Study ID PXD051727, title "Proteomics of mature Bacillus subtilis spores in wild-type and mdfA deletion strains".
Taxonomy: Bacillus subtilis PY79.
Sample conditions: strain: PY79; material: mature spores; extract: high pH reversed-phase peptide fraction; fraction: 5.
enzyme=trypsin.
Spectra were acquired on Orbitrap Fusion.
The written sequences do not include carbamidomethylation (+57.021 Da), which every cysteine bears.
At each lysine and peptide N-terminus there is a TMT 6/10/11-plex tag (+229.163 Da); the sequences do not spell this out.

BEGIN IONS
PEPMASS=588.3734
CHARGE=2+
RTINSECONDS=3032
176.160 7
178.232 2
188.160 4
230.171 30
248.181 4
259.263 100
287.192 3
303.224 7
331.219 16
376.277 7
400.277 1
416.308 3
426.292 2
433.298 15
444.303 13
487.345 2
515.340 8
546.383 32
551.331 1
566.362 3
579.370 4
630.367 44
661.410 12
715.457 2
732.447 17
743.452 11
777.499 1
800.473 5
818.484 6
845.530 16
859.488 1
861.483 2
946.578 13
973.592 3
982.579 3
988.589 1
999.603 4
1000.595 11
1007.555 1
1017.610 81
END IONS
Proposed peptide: TLADLGK 99%
PTMs: only the fixed ones | Chemical formula: C47[13C]8H96N10[15N]2O15 | Calculated monoisotopic mass: 1174.7327 Da | Precursor mass error: -0.4 ppm | Intensity explained: 49% | Backbone bonds with an ion: 6 of 6 | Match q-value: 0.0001 | Precursor neutral mass: 1174.732 Da
Annotated peaks:
230.171	tag ion
303.224	a(1)
331.219	b(1)
376.277	y(1)
416.308	a(2)
426.292	b(2)-H2O
433.298	y(2)
444.303	b(2)
487.345	a(3)
515.340	b(3)
546.383	y(3)
579.370	prec-H2O 2+
630.367	b(4)
661.410	y(4)
715.457	a(5)
732.447	y(5)
743.452	b(5)
800.473	b(6)
845.530	y(6)